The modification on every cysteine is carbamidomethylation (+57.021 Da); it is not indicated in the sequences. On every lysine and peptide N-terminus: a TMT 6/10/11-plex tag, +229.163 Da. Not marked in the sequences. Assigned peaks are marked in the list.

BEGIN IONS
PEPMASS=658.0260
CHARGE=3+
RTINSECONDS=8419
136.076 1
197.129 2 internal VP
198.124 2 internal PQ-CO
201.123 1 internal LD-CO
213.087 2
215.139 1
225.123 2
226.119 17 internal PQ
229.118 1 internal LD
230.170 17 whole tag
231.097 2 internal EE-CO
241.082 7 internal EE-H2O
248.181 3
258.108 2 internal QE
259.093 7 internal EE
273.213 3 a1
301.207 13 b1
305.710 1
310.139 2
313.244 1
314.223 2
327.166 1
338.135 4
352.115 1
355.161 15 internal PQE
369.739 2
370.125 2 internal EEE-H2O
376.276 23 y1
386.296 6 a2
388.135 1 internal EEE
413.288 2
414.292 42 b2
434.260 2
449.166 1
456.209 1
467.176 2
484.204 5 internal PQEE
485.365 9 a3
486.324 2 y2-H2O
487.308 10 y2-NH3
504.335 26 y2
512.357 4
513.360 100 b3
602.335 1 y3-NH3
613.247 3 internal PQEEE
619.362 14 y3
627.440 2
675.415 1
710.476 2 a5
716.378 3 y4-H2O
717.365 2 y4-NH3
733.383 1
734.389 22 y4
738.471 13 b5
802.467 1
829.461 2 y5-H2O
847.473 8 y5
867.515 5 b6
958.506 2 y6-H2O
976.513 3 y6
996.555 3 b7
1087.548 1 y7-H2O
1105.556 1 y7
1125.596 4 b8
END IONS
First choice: ALVPQEEELDDQK
Confidence: very strong
Next best: -
Formula: C80[13C]8H144N18[15N]2O30; Calculated monoisotopic mass: 1971.0566 Da; Bonds covered: 11 of 12; Precursor neutral mass: 1971.056 Da; Order not fixed by the main ion series: P4-Q5

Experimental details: The sample material stems from Homo sapiens. Sample details: material: lung tissue; clinical group: never-smoker lung adenocarcinoma without EGFR or ALK alteration; extract: tryptic peptides, high-pH reversed-phase fraction, global proteome; fraction: 18. Protease for the digest: trypsin. Fragment spectra were generated by HCD and measured on Q Exactive.